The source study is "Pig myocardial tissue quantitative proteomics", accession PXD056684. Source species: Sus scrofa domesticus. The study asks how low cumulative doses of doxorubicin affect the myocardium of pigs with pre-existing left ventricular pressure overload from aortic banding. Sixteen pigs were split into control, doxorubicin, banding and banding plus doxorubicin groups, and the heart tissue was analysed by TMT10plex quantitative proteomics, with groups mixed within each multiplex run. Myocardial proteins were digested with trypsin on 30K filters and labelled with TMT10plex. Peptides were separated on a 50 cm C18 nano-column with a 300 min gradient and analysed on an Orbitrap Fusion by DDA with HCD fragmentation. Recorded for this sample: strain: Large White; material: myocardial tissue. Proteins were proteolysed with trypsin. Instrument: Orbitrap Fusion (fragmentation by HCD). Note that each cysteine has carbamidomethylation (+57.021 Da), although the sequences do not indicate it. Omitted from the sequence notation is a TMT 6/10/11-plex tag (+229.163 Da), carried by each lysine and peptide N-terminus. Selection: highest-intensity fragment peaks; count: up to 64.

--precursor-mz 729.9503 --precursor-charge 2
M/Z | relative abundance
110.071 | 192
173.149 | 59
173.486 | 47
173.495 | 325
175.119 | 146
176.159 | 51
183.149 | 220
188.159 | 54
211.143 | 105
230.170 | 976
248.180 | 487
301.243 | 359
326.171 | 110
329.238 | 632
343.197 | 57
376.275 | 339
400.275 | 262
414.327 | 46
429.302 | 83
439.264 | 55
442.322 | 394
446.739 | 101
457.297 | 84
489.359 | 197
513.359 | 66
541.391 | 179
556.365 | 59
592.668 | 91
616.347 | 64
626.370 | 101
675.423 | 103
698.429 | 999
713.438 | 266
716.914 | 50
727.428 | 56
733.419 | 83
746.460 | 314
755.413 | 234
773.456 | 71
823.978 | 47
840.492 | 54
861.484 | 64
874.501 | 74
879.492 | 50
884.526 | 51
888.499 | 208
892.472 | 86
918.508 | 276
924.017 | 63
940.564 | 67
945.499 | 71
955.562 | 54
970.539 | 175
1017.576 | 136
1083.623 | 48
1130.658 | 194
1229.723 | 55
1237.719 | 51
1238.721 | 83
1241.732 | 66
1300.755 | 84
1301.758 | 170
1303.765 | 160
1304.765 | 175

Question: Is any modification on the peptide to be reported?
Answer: Negative.

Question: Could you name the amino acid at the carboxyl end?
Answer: Lysine [K].

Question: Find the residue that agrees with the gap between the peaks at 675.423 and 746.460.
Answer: That is a gap of 71.037, so it matches alanine (A) (residue mass 71.037).

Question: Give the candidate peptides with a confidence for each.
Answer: VLVGDAGEIK, probability 99%

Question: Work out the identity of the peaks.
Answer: cleaved tag (230.170), b1 (329.238), b2 (442.322), a1 (301.243), y1 (376.275), y5 (746.460), y7 (918.508), b5 (713.438), y2 (489.359), y9 (1130.658), b3 (541.391), b8 (970.539), y8 (1017.576), y4 (675.423), y6 (861.484), b9 (1083.623), a2 (414.327)